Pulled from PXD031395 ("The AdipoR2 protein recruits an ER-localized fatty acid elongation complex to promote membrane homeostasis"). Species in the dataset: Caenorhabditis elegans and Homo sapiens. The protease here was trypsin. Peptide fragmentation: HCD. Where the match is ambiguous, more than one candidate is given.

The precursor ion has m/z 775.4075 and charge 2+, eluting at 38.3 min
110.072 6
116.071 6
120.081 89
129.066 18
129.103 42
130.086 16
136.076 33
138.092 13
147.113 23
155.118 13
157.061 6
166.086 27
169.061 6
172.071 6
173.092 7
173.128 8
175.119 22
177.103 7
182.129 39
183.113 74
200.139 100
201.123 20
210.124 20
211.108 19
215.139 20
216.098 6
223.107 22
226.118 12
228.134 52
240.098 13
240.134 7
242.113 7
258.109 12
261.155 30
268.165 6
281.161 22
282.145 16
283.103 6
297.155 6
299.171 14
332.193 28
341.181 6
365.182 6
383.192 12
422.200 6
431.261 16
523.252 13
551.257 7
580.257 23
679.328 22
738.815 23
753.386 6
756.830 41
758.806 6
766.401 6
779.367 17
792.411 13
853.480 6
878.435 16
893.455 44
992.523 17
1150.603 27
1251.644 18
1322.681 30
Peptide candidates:
- QVATGTVTIVC[+45.9877]VANK (0.99)
Modified residues: methylthio (MMTS) blocking on C11 | Monoisotopic mass: 1548.8004 Da | Precursor error: +0.0 ppm | Explained intensity: 58% | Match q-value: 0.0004 | Precursor neutral mass: 1548.800 Da | Stretches of unproven order: Q1-V2, G5-T6
Labelled peaks: y1-H2O at 129.10, y1-NH3 at 130.09, y1 at 147.11, int(AT) at 173.09, int(TV-CO) at 173.13, int(TV-H2O) at 183.11, a2 at 200.14, int(TV) at 201.12, b2-H2O at 210.12, b2-NH3 at 211.11, int(TI) at 215.14, b2 at 228.13, y2 at 261.16, b3-H2O at 281.16, b3-NH3 at 282.15, b3 at 299.17, y3 at 332.19, b4-NH3 at 383.19, y4 at 431.26, y5 at 580.26, y6 at 679.33, prec-H2O^2+ at 766.40, y7 at 792.41, b9-H2O at 853.48, y8 at 893.46, y9 at 992.52, y11 at 1150.60, y12 at 1251.64, y13 at 1322.68